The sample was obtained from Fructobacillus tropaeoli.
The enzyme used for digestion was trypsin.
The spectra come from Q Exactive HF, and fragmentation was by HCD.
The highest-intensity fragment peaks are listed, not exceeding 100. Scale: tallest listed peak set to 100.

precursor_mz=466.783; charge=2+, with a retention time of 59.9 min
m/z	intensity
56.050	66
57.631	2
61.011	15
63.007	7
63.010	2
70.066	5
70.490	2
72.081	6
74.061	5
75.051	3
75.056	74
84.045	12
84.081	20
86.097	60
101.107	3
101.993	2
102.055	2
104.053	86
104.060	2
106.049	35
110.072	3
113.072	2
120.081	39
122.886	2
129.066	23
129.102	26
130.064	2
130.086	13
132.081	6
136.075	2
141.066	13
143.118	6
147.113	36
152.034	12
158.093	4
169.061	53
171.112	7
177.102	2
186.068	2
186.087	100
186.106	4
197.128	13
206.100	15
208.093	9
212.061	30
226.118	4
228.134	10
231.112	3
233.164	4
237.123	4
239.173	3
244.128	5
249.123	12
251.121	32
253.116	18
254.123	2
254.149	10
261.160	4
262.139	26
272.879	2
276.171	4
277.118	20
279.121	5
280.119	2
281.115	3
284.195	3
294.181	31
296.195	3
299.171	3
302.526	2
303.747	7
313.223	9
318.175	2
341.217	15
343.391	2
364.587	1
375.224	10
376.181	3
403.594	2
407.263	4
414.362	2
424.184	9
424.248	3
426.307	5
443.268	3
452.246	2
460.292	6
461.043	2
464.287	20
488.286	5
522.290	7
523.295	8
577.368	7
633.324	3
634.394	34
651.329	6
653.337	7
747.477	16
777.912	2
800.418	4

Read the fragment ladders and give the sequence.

Since the precursor at m/z 466.783 has charge 2+, its neutral mass is 931.551 Da.

The y ladder begins at 19.018 (water plus a proton) and is read from the C-terminus:
y1 147.113: +128.095 = K
y2 294.181: +147.068 = F
y3 407.263: +113.082 = L/I
y4 464.287: +57.024 = G
y5 577.368: +113.081 = L/I
y6 634.394: +57.026 = G
y7 747.477: +113.083 = L/I
Taking the last y ion from MH+ leaves 185.08 = perhaps A + N, or G + Q (order unknown)

b ladder from the N-terminus, baseline proton = 1.007:
b2 186.087: +185.080 = perhaps A + N, or G + Q (order unknown)
b3 299.171: +113.084 = L/I

From these steps alone: [gap 185.080]LGLGLFK. Leu and Ile weigh the same, so both are written L.

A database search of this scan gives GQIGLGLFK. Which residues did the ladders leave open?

The gap of 185.080 is GQ, calculated 185.080.
Peptide mass: 931.549 Da (calculated).

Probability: 90%
Other contenders: GQIGLGIFK (5%)
Fragment assignments (first sequence):
186.087  b(2)
86.097  L/I immonium
169.061  b(2)-NH3
120.081  F immonium
147.113  y(1)
634.394  y(6)
294.181  y(2)
129.102  y(1)-H2O
464.287  y(4)
84.081  K-NH3 immonium
747.477  y(7)
341.217  IGLG internal
130.086  y(1)-NH3
84.045  Q-NH3 immonium
228.134  GLG internal
577.368  y(5)
276.171  y(2)-H2O
407.263  y(3)
158.093  a(2)
284.195  IGL internal
101.107  K immonium
299.171  b(3)
452.246  b(5)-NH3